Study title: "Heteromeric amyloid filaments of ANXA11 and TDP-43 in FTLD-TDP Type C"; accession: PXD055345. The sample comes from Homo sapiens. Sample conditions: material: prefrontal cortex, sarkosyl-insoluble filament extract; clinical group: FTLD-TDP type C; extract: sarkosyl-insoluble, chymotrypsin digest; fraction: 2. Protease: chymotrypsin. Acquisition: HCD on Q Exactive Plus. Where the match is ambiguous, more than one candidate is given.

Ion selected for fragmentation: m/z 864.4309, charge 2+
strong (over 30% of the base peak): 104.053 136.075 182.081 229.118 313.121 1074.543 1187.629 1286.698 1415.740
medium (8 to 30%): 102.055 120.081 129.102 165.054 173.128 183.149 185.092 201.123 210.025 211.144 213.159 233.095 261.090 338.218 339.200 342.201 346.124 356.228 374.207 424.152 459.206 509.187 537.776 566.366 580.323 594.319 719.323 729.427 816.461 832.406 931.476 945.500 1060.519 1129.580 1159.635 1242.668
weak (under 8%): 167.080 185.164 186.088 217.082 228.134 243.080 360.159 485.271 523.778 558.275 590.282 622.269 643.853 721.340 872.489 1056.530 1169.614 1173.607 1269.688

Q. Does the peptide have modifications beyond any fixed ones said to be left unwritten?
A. No.

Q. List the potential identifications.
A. KNLPIYSEEIVEMY
Estimated confidence: near certain

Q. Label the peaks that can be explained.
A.
| m/z | ion |
|---|---|
| 102.055 | Imm-E |
| 104.053 | Imm-M |
| 136.075 | Imm-Y |
| 182.081 | y1 |
| 183.149 | int LP-28 |
| 185.164 | int IV-28 |
| 201.123 | int VE-28 |
| 211.144 | int LP |
| 213.159 | int IV |
| 217.082 | int SE |
| 228.134 | int NL |
| 229.118 | int VE |
| 233.095 | int EM-28 |
| 243.080 | int EM-18 |
| 261.090 | int EM |
| 313.121 | y2 |
| 338.218 | b3-18 |
| 339.200 | b3-17 |
| 342.201 | int EIV |
| 346.124 | int SEE |
| 356.228 | b3 |
| 360.159 | int VEM |
| 374.207 | int PIY |
| 424.152 | y3-18 |
| 459.206 | int SEEI |
| 509.187 | int YSEE |
| 537.776 | b9^2 |
| 566.366 | b5 |
| 590.282 | int PIYSE |
| 594.319 | b10^2 |
| 643.853 | b11^2 |
| 719.323 | int PIYSEE |
| 729.427 | b6 |
| 816.461 | b7 |
| 945.500 | b8 |
| 1056.530 | b9-18 |
| 1074.543 | b9 |
| 1159.635 | a10 |
| 1169.614 | b10-18 |
| 1187.629 | b10 |
| 1286.698 | b11 |
| 1415.740 | b12 |

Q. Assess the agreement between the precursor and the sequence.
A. The error is -0.9 ppm relative to the theoretical m/z of 864.4317.

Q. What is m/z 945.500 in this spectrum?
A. The signal at m/z 945.500 corresponds to b8, namely the first 8 residues (KNLPIYSE), charge 1+.

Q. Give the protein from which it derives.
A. Myosin-9 (MYH9, P35579), residues 125 to 138.